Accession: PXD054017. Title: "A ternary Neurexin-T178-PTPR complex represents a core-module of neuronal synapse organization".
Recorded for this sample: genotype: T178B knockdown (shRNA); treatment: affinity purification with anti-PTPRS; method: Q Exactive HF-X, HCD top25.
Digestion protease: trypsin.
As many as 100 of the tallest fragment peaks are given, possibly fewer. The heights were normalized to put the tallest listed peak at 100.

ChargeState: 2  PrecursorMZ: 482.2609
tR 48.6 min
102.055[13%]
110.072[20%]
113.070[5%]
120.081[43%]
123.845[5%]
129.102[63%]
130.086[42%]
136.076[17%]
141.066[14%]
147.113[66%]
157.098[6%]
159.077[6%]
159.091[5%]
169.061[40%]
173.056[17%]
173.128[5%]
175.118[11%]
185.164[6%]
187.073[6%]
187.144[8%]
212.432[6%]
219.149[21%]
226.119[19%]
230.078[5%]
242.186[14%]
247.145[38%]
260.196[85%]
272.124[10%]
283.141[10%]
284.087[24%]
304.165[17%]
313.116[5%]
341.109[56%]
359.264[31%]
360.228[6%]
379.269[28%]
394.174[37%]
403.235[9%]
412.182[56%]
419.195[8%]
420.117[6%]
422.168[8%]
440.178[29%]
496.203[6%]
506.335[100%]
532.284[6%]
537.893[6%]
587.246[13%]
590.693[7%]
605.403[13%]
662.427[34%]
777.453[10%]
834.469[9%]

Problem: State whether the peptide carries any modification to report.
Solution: None to report.

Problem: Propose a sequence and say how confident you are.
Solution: EGDGVFVLK (very high, 99%)

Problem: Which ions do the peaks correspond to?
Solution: 102.055 -> a1+; 120.081 -> imm(F); 129.102 -> y1-H2O+; 130.086 -> y1-NH3+; 147.113 -> y1+; 157.098 -> int(GV); 159.077 -> a2+; 169.061 -> b2-H2O+; 173.056 -> int(GD); 187.073 -> b2+; 219.149 -> int(VF-CO); 230.078 -> int(GDG); 242.186 -> y2-H2O+; 247.145 -> int(VF); 260.196 -> y2+; 272.124 -> int(DGV); 284.087 -> b3-H2O+; 304.165 -> int(GVF); 341.109 -> b4-H2O+; 359.264 -> y3+; 360.228 -> int(FVL); 403.235 -> int(GVFV); 419.195 -> int(DGVF); 440.178 -> b5-H2O+; 506.335 -> y4+; 587.246 -> b6-H2O+; 605.403 -> y5+; 662.427 -> y6+; 777.453 -> y7+; 834.469 -> y8+

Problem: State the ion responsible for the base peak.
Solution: m/z 506.335 is labelled y4+, which refers to the last 4 residues (FVLK), charge 1+.

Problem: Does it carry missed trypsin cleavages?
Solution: No missed sites.

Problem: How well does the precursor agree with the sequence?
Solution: Referenced to the computed m/z of 482.2609, the error is -0.1 ppm.

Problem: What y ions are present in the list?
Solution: y1, y2, y3, y4, y5, y6, y7 and y8.